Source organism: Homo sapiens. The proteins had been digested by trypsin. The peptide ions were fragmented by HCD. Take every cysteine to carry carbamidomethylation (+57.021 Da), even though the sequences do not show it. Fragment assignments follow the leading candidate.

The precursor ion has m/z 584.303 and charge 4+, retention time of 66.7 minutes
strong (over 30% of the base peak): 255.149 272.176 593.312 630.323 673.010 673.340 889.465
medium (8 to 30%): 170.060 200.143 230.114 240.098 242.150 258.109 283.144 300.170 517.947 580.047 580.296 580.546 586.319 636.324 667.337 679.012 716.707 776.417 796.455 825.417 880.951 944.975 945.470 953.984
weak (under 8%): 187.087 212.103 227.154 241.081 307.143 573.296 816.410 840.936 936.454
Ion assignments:
- 889.465: y15(2+)
- 593.312: y15(3+)
- 272.176: a2
- 953.984: y16(2+)
- 679.012: y17(3+)
- 636.324: y16(3+)
- 580.296: p-17(4+) 13C
- 945.470: y16-17(2+)
- 880.951: y15-17(2+)
- 716.707: y18(3+)
- 300.170: b2
- 258.109: QE internal
- 230.114: QE-28 internal
- 776.417: y13(2+)
- 580.546: p-17(4+) 13C2
- 944.975: y16-18(2+)
- 580.047: p-17(4+)
- 242.150: LQ internal
- 240.098: QE-18 internal
- 517.947: y13(3+)
- 840.936: y14(2+)
- 307.143: y2
Sequences that fit:
* WLQEPEFQRMSALRLAACK: 90%
Mods: only the fixed ones
Formula: C103H164N30O28S2
Share of listed intensity explained: 56%
Bond coverage: 7 of 18
Order not shown by the fragments: F7-A17, C18-K19